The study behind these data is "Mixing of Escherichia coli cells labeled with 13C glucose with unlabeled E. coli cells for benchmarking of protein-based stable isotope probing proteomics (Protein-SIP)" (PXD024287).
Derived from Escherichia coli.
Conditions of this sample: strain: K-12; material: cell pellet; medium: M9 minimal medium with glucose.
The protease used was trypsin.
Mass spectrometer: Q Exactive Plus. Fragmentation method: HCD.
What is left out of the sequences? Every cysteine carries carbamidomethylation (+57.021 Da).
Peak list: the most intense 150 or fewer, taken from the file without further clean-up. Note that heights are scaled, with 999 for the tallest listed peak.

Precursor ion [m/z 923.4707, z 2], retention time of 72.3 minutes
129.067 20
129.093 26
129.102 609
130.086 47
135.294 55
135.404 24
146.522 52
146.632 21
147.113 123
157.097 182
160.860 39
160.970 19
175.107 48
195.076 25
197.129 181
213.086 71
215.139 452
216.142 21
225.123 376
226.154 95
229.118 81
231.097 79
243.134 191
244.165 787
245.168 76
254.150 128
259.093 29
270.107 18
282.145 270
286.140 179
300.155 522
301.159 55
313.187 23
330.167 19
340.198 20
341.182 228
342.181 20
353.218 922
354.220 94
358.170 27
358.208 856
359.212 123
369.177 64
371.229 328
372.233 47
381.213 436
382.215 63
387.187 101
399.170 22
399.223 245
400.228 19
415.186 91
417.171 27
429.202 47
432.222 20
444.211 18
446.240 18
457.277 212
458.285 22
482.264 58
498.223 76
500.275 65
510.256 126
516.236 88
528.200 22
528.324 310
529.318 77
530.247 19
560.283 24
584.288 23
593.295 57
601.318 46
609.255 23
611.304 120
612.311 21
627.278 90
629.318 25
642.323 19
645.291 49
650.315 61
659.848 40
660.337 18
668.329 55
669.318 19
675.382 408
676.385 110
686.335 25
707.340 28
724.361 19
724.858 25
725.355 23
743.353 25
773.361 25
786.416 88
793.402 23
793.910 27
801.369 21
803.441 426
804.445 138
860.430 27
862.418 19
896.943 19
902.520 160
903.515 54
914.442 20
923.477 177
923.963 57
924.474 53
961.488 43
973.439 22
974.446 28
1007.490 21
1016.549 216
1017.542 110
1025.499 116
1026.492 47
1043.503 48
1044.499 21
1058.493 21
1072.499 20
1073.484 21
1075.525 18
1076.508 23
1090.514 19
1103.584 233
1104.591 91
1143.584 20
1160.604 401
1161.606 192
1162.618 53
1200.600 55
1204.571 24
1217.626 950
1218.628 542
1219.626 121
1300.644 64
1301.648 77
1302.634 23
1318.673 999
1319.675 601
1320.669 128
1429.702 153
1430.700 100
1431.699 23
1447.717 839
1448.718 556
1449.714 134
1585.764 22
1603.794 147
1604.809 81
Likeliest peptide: EIGVETGGSNVQFAVNPK, confident, 99%
Mods: none | Elemental formula: C80H128N22O28 | Monoisotopic mass: 1844.9268 Da | Precursor error: +0.0 ppm | Intensity explained: 78% | Backbone bonds with an ion: 14 of 17 | Source protein: Carbamoyl phosphate synthase large chain (carB, P63737)
Explained peaks: 147.113 -> y1; 244.165 -> y2; 358.208 -> y3; 457.277 -> y4; 675.382 -> y6; 803.441 -> y7; 1016.549 -> y9; 1103.584 -> y10; 1160.604 -> y11; 1217.626 -> y12; 1318.673 -> y13; 1447.717 -> y14; 724.361 -> y14(2+); 1603.794 -> y16; 243.134 -> b2; 300.155 -> b3; 399.223 -> b4; 629.318 -> b6; 686.335 -> b7; 743.353 -> b8; 1043.503 -> b11; 129.102 -> y1-H2O; 130.086 -> y1-NH3; 226.154 -> y2-H2O; 340.198 -> y3-H2O; 341.182 -> y3-NH3; 786.416 -> y7-NH3; 1143.584 -> y11-NH3; 1200.600 -> y12-NH3; 1301.648 -> y13-NH3; 1429.702 -> y14-H2O; 793.402 -> y16-H2O(2+); 225.123 -> b2-H2O; 282.145 -> b3-H2O; 381.213 -> b4-H2O; 510.256 -> b5-H2O; 611.304 -> b6-H2O; 668.329 -> b7-H2O; 1025.499 -> b11-H2O; 215.139 -> a2; 371.229 -> a4; 601.318 -> a6; 157.097 -> int(GV); 213.086 -> int(ET-H2O); 229.118 -> int(VE); 231.097 -> int(ET); 286.140 -> int(GVE); 330.167 -> int(VET); 358.170 -> int(GSNV); 387.187 -> int(GVET); 432.222 -> int(FAVN); 446.240 -> int(VQFA); 216.142 -> a2+i; 245.168 -> y2+i; 301.159 -> b3+i; 359.212 -> y3+i; 372.233 -> a4+i; 382.215 -> b4-H2O+i; 400.228 -> b4+i; 458.285 -> y4+i; 612.311 -> b6-H2O+i; 676.385 -> y6+i; 724.858 -> y14(2+)+i; 725.355 -> y14(2+)+2i; 793.910 -> y16-H2O(2+)+i; 804.445 -> y7+i; 1044.499 -> b11+i; 1104.591 -> y10+i; 1161.606 -> y11+i; 1162.618 -> y11+2i; 1218.628 -> y12+i; 1219.626 -> y12+2i; 1319.675 -> y13+i; 1320.669 -> y13+2i; 1430.700 -> y14-H2O+i; 1431.699 -> y14-H2O+2i; 1448.718 -> y14+i; 1449.714 -> y14+2i; 1604.809 -> y16+i